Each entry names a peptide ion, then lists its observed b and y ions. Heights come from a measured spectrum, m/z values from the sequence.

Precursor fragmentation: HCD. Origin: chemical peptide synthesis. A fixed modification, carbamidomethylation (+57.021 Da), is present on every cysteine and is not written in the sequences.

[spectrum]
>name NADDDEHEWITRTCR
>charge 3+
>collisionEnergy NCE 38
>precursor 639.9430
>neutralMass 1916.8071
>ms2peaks
175.1190 33.0 "y1" / 186.0873 31.0 "b2" / 301.1143 4.0 "b3" / 335.1496 8.0 "y2" / 347.1767 5.0 "y5++"
403.7187 10.0 "y6++" / 436.1973 17.0 "y3" / 496.7584 57.0 "y7++" / 561.2797 67.0 "y8++" / 592.2984 3.0 "y4"
629.8091 100.0 "y9++" / 693.3461 5.0 "y5" / 694.3304 78.0 "y10++" / 751.8439 54.0 "y11++" / 792.3397 5.0 "b13++"
806.4301 5.0 "y6" / 809.3574 56.0 "y12++" / 866.8708 57.0 "y13++" / 872.3550 4.0 "b14++" / 902.3894 18.0 "y14++"
992.5095 8.0 "y7" / 1121.5520 3.0 "y8"

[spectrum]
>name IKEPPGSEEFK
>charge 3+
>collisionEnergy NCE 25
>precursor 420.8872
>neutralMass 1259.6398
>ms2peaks
147.1128 14.0 "y1" / 234.6445 10.0 "b4++" / 242.1863 22.0 "b2" / 283.1708 12.0 "b5++" / 294.1812 36.0 "y2"
311.6816 7.0 "b6++" / 320.1529 14.0 "y5++" / 355.1976 10.0 "b7++" / 371.2289 21.0 "b3" / 397.1900 38.0 "y7++"
419.7189 2.0 "b8++" / 423.2238 16.0 "y3" / 445.7163 45.0 "y8++" / 468.2816 34.0 "b4" / 552.2664 25.0 "y4"
574.2852 66.0 "y10++" / 622.3559 10.0 "b6" / 639.2985 46.0 "y5" / 696.3199 100.0 "y6" / 709.3879 2.0 "b7"
793.3727 38.0 "y7" / 890.4254 27.0 "y8" / 1019.4680 2.0 "y9"

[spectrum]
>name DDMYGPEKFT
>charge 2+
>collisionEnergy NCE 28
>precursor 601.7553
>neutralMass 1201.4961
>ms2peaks
120.0655 35.0 "y1" / 231.0612 42.0 "b2" / 267.1339 10.0 "y2" / 311.1658 3.0 "y5++" / 362.1017 76.0 "b3"
395.2289 20.0 "y3" / 421.2082 9.0 "y7++" / 486.7284 6.0 "y8++" / 524.2715 2.0 "y4" / 525.1650 9.0 "b4"
582.1865 8.0 "b5" / 621.3243 36.0 "y5" / 678.3457 100.0 "y6" / 808.2818 6.0 "b7" / 841.4091 54.0 "y7"
936.3768 7.0 "b8" / 972.4495 8.0 "y8" / 1083.4452 19.0 "b9"

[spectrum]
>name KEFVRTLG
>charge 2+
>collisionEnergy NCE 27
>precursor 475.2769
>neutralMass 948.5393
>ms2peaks
258.1448 4.0 "b2" / 381.2189 2.0 "b6++" / 405.2133 2.0 "b3" / 437.7609 9.0 "b7++" / 446.2722 8.0 "y4"
504.2816 2.0 "b4" / 545.3406 14.0 "y5" / 660.3828 1.0 "b5" / 692.4090 90.0 "y6" / 821.4516 100.0 "y7"

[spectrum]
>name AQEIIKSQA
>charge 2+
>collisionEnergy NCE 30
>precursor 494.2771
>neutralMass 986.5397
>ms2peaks
200.1030 100.0 "b2" / 218.1135 3.0 "y2" / 305.1456 10.0 "y3" / 329.1456 38.0 "b3" / 433.2405 48.0 "y4"
442.2296 10.0 "b4" / 449.7533 19.0 "b8++" / 458.7585 3.0 "y8++" / 546.3246 43.0 "y5" / 555.3137 5.0 "b5"
659.4086 25.0 "y6" / 770.4407 16.0 "b7" / 788.4512 50.0 "y7"

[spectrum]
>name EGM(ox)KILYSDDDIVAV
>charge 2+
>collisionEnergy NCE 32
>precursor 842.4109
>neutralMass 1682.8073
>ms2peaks
118.0863 13.0 "y1" / 189.1234 51.0 "y2" / 288.1918 14.0 "y3" / 334.1067 10.0 "b3" / 462.2017 11.0 "b4"
575.2858 32.0 "b5" / 642.2767 46.0 "b11++" / 688.3698 42.0 "b6" / 698.8187 5.0 "b12++" / 851.4332 33.0 "b7"
938.4652 5.0 "b8" / 1053.4921 4.0 "b9" / 1283.5460 100.0 "b11" / 1396.6301 21.0 "b12"

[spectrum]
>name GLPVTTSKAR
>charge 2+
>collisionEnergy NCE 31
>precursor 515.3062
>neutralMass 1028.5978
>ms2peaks
171.1128 3.0 "b2" / 175.1190 1.0 "y1" / 268.1656 3.0 "b3" / 332.1928 5.0 "y6++" / 381.7271 3.0 "y7++"
430.2534 100.0 "y8++" / 461.2831 4.0 "y4" / 562.3307 8.0 "y5" / 663.3784 40.0 "y6" / 762.4468 11.0 "y7"
859.4996 20.0 "y8"

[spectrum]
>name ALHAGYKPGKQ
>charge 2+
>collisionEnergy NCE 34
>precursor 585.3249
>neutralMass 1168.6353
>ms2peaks
147.0764 16.0 "y1" / 185.1284 3.0 "b2" / 275.1714 8.0 "y2" / 322.1874 71.0 "b3" / 332.1928 3.0 "y3"
393.2245 18.0 "b4" / 429.2456 69.0 "y4" / 448.2429 2.0 "b9++" / 450.2459 7.0 "b5" / 493.2643 100.0 "y9++"
512.2903 10.0 "b10++" / 549.8063 9.0 "y10++" / 557.3406 7.0 "y5" / 613.3093 6.0 "b6" / 720.4039 5.0 "y6"
741.4042 6.0 "b7" / 777.4254 39.0 "y7" / 848.4625 49.0 "y8" / 895.4785 1.0 "b9" / 985.5214 8.0 "y9"
1023.5734 2.0 "b10"

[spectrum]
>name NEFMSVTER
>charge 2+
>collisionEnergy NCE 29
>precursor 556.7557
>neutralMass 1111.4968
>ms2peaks
175.1190 7.0 "y1" / 244.0928 49.0 "b2" / 304.1616 2.0 "y2" / 391.1612 34.0 "b3" / 405.2092 15.0 "y3"
504.2776 11.0 "y4" / 591.3097 64.0 "y5" / 722.3502 72.0 "y6" / 869.4186 100.0 "y7"

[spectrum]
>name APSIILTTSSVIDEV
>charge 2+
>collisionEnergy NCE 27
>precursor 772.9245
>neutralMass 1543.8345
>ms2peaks
118.0863 36.1 "y1" / 247.1288 83.3 "y2" / 362.1558 66.7 "y3" / 369.2133 36.1 "b4" / 475.2399 41.7 "y4"
482.2973 77.8 "b5" / 595.3813 100.0 "b6" / 696.4291 52.8 "b7" / 971.5408 58.3 "b10" / 1070.6093 61.1 "b11"
1183.6932 47.2 "b12"

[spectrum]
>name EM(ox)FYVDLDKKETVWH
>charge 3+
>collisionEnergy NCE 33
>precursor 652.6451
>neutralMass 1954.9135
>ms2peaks
156.0768 100.0 "y1" / 277.0853 17.0 "b2" / 342.1561 27.0 "y2" / 424.1537 4.0 "b3" / 464.2560 14.0 "y7++"
521.7695 4.0 "y8++" / 542.2722 5.0 "y4" / 578.3115 10.0 "y9++" / 635.8250 19.0 "y10++" / 671.3148 7.0 "y5"
685.3591 23.0 "y11++" / 766.8908 17.0 "y12++" / 799.4097 7.0 "y6" / 840.4250 21.0 "y13++" / 927.5047 3.0 "y7"
1042.5316 5.0 "y8" / 1270.6426 5.0 "y10"

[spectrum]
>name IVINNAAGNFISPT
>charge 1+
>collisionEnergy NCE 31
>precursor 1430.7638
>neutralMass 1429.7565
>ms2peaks
213.1598 30.0 "b2" / 217.1183 24.0 "y2" / 304.1503 22.0 "y3" / 554.3297 18.0 "b5" / 625.3668 44.0 "b6"
696.4039 24.0 "b7" / 753.4254 12.0 "b8" / 1014.5367 100.0 "b10" / 1127.6207 12.0 "b11"

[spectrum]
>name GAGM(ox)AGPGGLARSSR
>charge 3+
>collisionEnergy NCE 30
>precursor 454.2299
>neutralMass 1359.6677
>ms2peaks
129.0659 5.0 "b2" / 175.1190 4.0 "y1" / 186.0873 9.0 "b3" / 333.1227 4.0 "b4" / 349.1830 1.0 "y3"
373.7170 1.0 "y7++" / 402.2278 2.0 "y8++" / 404.1598 1.0 "b5" / 450.7541 30.0 "y9++" / 479.2649 71.0 "y10++"
514.7834 100.0 "y11++" / 588.3011 5.0 "y12++" / 616.8118 14.0 "y13++"